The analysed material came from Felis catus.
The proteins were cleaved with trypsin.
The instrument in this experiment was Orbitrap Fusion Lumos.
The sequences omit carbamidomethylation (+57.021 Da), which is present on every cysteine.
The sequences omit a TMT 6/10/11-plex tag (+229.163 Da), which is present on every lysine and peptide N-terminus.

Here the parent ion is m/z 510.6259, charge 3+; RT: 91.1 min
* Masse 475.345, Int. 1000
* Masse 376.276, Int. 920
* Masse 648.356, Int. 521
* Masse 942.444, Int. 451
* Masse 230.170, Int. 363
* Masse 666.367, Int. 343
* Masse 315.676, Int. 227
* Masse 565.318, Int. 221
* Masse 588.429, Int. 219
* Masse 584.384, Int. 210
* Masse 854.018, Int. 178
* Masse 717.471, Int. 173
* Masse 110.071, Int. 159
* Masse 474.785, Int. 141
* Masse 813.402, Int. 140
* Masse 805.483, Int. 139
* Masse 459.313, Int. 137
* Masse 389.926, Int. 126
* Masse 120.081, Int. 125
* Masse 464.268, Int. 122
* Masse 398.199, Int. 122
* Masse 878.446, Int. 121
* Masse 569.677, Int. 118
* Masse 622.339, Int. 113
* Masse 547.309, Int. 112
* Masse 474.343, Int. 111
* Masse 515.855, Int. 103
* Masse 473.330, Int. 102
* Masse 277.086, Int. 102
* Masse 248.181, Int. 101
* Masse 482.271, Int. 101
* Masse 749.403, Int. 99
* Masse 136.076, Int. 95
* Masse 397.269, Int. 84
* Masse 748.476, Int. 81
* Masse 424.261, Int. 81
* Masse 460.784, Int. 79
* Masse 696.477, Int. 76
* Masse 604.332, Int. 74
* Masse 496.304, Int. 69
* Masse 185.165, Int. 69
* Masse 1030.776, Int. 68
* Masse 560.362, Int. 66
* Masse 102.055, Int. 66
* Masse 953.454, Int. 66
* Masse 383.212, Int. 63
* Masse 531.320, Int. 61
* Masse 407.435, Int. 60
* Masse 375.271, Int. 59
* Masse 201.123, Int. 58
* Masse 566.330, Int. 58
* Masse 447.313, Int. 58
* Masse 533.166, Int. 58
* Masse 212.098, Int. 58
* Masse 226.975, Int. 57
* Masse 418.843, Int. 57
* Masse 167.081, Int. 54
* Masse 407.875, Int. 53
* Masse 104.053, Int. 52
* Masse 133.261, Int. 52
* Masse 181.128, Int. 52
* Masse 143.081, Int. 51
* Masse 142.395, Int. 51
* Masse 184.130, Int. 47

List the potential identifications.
{"SFTTM(+15.99)ELVK": "secure"}

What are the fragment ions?
102.055 (immonium E), 104.053 (immonium M), 120.081 (immonium F), 230.170 (cleaved tag), 277.086 (internal M(+15.99)E), 376.276 (y1), 464.268 (b2), 475.345 (y2), 547.309 (b3-H2O), 565.318 (b3), 588.429 (y3), 648.356 (b4-H2O), 666.367 (b4), 717.471 (y4), 749.403 (b5-CH4SO), 813.402 (b5), 878.446 (b6-CH4SO), 942.444 (b6)

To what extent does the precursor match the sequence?
The mass error is -1.2 ppm, as the calculated m/z is 510.6265.

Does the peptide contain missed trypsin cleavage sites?
Count: 0.

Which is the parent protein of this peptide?
Endoribonuclease LACTB2 (LACTB2, A0ABI7W6X0), residues 235 to 243.

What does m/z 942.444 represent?
At m/z 942.444: b6, corresponding to the first 6 residues (SFTTME), charge 1+.